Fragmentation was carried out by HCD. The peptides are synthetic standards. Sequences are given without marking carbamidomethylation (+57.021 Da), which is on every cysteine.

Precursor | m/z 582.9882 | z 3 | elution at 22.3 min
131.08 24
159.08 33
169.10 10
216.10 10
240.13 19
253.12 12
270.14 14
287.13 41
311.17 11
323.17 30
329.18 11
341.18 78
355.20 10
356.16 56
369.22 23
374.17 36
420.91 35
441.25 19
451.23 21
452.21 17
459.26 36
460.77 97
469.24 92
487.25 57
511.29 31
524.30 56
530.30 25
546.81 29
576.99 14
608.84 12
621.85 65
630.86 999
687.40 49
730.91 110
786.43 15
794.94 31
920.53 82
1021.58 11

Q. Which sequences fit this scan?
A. SAQSLPAATPPTQKPPR
Reliability: high, 99%

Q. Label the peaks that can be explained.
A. 369.22 [y3] | 920.53 [y8] | 460.77 [y8^2] | 1021.58 [y9] | 511.29 [y9^2] | 546.81 [y10^2] | 630.86 [y12^2] | 687.40 [y13^2] | 730.91 [y14^2] | 794.94 [y15^2] | 530.30 [y15^3] | 159.08 [b2] | 287.13 [b3] | 374.17 [b4] | 487.25 [b5] | 621.85 [y12-H2O^2] | 786.43 [y15-NH3^2] | 356.16 [b4-H2O] | 469.24 [b5-H2O] | 131.08 [a2] | 459.26 [a5] | 576.99 [precursor-H2O^3] | 169.10 [internal PA] | 216.10 [internal QS] | 240.13 [internal PAA] | 270.14 [internal ATP] | 311.17 [internal QSL-H2O] | 329.18 [internal QSL] | 341.18 [internal PAAT]